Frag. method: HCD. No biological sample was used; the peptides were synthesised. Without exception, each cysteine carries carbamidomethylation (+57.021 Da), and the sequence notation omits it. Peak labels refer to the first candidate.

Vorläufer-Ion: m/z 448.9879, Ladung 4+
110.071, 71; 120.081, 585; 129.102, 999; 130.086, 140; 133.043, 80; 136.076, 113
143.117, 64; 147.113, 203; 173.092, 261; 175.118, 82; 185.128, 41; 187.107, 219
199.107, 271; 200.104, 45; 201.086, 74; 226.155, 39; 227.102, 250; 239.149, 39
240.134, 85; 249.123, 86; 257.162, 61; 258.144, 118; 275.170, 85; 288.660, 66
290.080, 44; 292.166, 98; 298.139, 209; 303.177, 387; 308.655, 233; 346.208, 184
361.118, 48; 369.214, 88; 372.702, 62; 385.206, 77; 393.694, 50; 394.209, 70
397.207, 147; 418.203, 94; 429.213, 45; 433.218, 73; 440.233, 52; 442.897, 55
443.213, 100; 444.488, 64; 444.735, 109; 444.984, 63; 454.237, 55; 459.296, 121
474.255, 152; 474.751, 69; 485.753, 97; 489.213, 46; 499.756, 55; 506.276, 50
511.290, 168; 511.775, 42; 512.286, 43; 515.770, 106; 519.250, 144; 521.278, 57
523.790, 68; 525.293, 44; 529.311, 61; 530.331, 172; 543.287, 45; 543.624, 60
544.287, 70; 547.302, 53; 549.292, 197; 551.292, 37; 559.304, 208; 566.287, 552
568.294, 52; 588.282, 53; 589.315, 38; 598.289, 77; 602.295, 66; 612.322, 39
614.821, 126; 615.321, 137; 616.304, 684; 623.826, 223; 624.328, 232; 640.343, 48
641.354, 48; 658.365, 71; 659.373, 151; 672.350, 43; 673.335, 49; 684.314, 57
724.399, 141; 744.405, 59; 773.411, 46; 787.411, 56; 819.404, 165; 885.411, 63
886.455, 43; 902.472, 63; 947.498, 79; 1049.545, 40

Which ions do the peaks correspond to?
120.081 [immonium F]; 136.076 [immonium Y]; 175.118 [y1]; 249.123 [a2]; 303.177 [y2]; 308.655 [y5^2]; 372.702 [y6^2]; 385.206 [b6-18^2]; 394.209 [b6^2]; 418.203 [y3]; 433.218 [b3]; 444.488 [parent-18^4]; 444.735 [parent-17^4]; 444.984 [parent-17^4 iso1]; 454.237 [y7^2]; 506.276 [y12^3]; 519.250 [y4]; 549.292 [y13^3]; 568.294 [y9^2]; 589.315 [b9^2]; 598.289 [y5-18]; 616.304 [y5]; 623.826 [y10-17^2]; 624.328 [y10-17^2 iso1]; 658.365 [b5]; 672.350 [y11-17^2]; 744.405 [y6]; 787.411 [b6]; 1049.545 [b8]

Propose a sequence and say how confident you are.
FERPKEVYKPTDQR
Reliability: 99%
Alternatives: none close

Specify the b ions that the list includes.
b3, b5, b6, b8 and b9.

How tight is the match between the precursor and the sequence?
The error is -2.4 ppm relative to the theoretical m/z of 448.9890.

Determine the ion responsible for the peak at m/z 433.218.
The identity of the m/z 433.218 peak is b3: the first 3 residues (FER), charge 1+.